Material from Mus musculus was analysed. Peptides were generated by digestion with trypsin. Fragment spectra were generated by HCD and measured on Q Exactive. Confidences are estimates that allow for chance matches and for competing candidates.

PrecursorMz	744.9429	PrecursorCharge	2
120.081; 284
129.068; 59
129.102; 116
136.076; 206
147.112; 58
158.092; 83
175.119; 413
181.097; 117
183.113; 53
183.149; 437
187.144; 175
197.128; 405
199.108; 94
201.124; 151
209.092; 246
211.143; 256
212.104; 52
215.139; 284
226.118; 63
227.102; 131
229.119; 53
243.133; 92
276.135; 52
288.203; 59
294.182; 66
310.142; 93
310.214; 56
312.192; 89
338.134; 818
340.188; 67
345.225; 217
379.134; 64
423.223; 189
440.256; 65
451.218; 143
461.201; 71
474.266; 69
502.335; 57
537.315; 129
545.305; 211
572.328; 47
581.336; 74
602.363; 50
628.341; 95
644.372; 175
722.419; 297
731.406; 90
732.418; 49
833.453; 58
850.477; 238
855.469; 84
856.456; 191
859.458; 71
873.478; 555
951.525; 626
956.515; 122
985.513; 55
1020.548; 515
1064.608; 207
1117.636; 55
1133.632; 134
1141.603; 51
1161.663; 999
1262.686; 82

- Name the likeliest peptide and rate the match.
  ITIPLTQGYTILR 0.99

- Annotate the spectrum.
  y1 (175.119), y2 (288.203), y4 (502.335), y6 (722.419), y7 (850.477), y8 (951.525), y9 (1064.608), y10 (1161.663), y10(2+) (581.336), b2 (215.139), y1-17 (158.092), y7-17 (833.453), y10-18(2+) (572.328), b2-18 (197.128), b3-18 (310.214), a2 (187.144), internal-TIP-18 (294.182), internal-TIP (312.192), immonium Y (136.076)
Probably co-isolated: EPELFQTVAEGLR (2+), giving b2 (227.102), y3 (345.225), y4 (474.266), y5 (545.305), y6 (644.372), y8 (873.478), y9 (1020.548), y10 (1133.632)